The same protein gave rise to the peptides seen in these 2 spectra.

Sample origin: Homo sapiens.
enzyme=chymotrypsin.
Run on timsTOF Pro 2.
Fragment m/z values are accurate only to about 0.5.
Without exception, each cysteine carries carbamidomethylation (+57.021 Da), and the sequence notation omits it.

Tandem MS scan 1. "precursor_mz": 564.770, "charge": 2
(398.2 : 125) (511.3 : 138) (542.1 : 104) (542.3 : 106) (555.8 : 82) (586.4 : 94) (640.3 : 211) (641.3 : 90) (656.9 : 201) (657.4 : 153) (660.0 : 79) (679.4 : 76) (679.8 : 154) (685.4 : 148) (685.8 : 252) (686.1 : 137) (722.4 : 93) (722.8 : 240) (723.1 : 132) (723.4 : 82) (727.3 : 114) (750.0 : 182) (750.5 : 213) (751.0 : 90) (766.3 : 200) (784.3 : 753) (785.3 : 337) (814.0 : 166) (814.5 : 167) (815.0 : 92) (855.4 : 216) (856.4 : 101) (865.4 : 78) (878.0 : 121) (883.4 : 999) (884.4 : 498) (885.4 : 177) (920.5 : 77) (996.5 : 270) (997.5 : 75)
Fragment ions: 883.4 b_8; 784.3 b_7; 884.4 b_8 M+1; 785.3 b_7 M+1; 996.5 b_9; 855.4 a_8; 640.3 b_5; 766.3 b_7-H2O; 511.3 b_4; 398.2 b_3; 727.3 b_6; 641.3 b_5 M+1; 555.8 prec-H2O++; 865.4 b_8-H2O; 997.5 b_9 M+1
Proposed peptides:
#1 HEMIESGVIN - 99%

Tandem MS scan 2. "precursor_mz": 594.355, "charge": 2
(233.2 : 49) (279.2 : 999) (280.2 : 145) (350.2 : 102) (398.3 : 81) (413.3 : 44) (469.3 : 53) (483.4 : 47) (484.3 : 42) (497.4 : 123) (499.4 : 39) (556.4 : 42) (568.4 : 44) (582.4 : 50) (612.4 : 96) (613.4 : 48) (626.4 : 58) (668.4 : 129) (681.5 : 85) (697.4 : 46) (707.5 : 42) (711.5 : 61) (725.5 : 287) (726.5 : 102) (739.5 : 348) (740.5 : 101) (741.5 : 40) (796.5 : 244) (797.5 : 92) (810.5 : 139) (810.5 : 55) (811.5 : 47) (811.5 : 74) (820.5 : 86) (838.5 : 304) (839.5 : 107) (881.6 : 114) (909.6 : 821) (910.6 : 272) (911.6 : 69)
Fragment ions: 279.2 y_2; 909.6 b_9; 838.5 b_8; 725.5 b_7; 910.6 b_9 M+1; 810.5 a_8; 497.4 b_5; 881.6 a_9; 839.5 b_8 M+1; 350.2 y_3; 726.5 b_7 M+1; 612.4 b_6; 820.5 b_8-H2O; 398.3 b_4; 469.3 a_5; 613.4 b_6 M+1; 697.4 a_7; 707.5 b_7-H2O
Proposed peptides:
#1 GIKVVDLLAPY - 99%

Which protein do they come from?
ATP synthase F(1) complex subunit beta, mitochondrial (ATP5F1B, P06576).

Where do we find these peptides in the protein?
GIKVVDLLAPY (186-196), HEMIESGVIN (248-257).

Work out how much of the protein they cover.
21 of 529 residues (4%).